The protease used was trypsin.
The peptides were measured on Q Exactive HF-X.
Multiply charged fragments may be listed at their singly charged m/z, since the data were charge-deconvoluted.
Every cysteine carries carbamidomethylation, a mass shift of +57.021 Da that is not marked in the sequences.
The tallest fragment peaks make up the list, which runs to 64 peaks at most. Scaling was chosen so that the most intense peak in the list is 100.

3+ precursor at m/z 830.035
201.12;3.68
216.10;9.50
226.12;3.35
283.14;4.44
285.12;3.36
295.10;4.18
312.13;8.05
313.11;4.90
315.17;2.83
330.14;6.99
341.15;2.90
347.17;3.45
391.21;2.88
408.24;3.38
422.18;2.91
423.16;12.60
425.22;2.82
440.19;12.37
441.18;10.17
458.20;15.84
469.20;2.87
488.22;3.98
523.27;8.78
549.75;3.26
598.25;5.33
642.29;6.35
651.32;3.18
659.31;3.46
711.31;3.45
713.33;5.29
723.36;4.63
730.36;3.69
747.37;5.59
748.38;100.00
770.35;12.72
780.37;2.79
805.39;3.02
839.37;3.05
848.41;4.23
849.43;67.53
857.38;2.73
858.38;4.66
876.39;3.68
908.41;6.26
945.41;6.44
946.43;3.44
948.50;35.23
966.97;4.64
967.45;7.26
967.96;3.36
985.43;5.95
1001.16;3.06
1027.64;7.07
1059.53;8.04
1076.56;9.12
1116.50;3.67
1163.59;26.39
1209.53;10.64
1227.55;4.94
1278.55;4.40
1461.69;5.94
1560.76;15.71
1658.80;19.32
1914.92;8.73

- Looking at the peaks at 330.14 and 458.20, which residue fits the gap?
  Measured gap 128.06 versus residue mass 128.06: a match to glutamine (Q).

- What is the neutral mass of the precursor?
  2487.083 Da; that is (m/z − 1.00728) times 3.

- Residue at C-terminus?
  Lysine (K).

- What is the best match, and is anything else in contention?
  1. QGGSQPSSFS(+79.97)PGQSQVTPQDQEK(+4.03), 0.95

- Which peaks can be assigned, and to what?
  int. VT = 201.12; int. SQ = 216.10; int. QP = 226.12; int. PGQ = 283.14; b4-H2O = 312.13; b4-NH3 = 313.11; int. SQV = 315.17; b4 = 330.14; int. PQD = 341.15; y3-NH3 = 391.21; y3 = 408.24; b5-H2O = 440.19; b5-NH3 = 441.18; b5 = 458.20; int. PQDQ = 469.20; y4 = 523.27; int. PQDQE = 598.25; b7 = 642.29; y5 = 651.32; b8-H2O = 711.31; y13 2+ = 723.36; y6 = 748.38; y7 = 849.43; b9-H2O = 858.38; b9 = 876.39; b10-H3PO4 = 945.41; y8 = 948.50; y18-H3PO4 2+ = 966.97; y9-NH3 = 1059.53; y9 = 1076.56; y10 = 1163.59; b13-H3PO4 = 1227.55

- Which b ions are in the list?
  b4, b5, b7 and b9.

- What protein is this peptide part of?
  Cleavage stimulation factor subunit 2 tau variant (CSTF2T, Q9H0L4), residues 554 to 576.

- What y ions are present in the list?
  y3, y4, y5, y6, y7, y8, y9, y10 and y13.